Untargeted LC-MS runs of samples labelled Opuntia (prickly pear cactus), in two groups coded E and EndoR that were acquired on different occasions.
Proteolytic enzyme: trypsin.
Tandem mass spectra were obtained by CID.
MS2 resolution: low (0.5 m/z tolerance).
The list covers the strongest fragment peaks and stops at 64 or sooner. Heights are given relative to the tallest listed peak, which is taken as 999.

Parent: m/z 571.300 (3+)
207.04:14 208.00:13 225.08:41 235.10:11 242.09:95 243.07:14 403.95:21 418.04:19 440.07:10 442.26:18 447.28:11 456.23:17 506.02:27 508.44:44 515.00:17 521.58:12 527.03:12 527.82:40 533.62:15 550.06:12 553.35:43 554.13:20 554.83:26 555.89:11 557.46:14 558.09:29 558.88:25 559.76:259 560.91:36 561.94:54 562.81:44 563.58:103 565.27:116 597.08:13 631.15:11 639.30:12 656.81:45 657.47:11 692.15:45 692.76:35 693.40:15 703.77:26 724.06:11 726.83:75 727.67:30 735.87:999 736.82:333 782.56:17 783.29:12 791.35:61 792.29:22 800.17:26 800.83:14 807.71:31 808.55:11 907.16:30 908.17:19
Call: LQSASSVEEALEIAHK (prob. 99%)
Mods: none; Elemental formula: C73H122N20O27; Bond coverage: 3 of 15; Precursor neutral mass: 1710.878 Da; Order not fixed by the main ion series: S3-A4, S5-K16
Matched peaks: 225.08 = b2-NH3 | 242.09 = b2 | 565.27 = parent-H2O³⁺ | 656.81 = y12²⁺ | 735.87 = y14²⁺ | 800.17 = y15²⁺